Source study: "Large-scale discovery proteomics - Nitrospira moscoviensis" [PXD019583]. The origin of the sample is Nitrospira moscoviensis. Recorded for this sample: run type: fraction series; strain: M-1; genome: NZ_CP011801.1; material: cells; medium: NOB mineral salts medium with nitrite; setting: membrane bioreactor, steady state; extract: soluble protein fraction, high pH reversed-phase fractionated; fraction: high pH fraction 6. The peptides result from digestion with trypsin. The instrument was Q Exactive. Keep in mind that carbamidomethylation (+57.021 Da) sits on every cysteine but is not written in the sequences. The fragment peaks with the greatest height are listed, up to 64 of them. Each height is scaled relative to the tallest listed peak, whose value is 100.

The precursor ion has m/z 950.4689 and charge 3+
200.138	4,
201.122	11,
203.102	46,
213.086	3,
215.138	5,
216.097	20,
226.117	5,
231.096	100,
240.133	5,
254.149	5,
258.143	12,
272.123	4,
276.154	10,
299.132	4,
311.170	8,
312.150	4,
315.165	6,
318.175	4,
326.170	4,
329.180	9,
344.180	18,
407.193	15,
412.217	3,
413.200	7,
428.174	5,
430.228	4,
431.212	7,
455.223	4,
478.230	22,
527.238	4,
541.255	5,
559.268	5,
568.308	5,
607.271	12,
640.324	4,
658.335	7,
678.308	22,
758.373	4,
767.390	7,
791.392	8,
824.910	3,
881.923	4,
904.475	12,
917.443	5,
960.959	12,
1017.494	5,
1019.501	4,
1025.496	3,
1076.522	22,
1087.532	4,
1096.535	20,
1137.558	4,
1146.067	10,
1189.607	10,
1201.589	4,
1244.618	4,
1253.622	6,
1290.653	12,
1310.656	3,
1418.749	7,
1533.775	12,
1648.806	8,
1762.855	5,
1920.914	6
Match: TEISQVGTISANN(+0.98)DKTIGDLIAEAMEK 98%
Modifications: deamidation on N13
Molecular formula: C119H201N31O47S
Theoretical neutral mass: 2848.4012 Da
Share of listed intensity explained: 89%
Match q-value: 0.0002
Protein's organism: Nitrospira moscoviensis
Observed mass: 2848.385 Da
Ion assignments: 276.154 -> y2, 407.193 -> y3, 478.230 -> y4, 607.271 -> y5, 678.308 -> y6, 791.392 -> y7, 904.475 -> y8, 1019.501 -> y9, 1076.522 -> y10, 1189.607 -> y11, 1290.653 -> y12, 1418.749 -> y13, 1533.775 -> y14, 767.390 -> y14++, 1648.806 -> y15, 824.910 -> y15++, 1762.855 -> y16, 881.923 -> y16++, 917.443 -> y17++, 1920.914 -> y18, 960.959 -> y18++, 1017.494 -> y19++, 1096.535 -> y21++, 1146.067 -> y22++, 1253.622 -> y24++, 231.096 -> b2, 344.180 -> b3, 431.212 -> b4, 559.268 -> b5, 658.335 -> b6, 1201.589 -> b12, 258.143 -> y2-H2O, 1087.532 -> y21-H2O++, 1137.558 -> y22-NH3++, 1244.618 -> y24-H2O++, 213.086 -> b2-H2O, 326.170 -> b3-H2O, 413.200 -> b4-H2O, 541.255 -> b5-H2O, 640.324 -> b6-H2O, 203.102 -> a2, 201.122 -> internal-IS, 215.138 -> internal-TI, 216.097 -> internal-SQ, 272.123 -> internal-AEA, 311.170 -> internal-ISQ-H2O, 315.165 -> internal-SQV, 329.180 -> internal-ISQ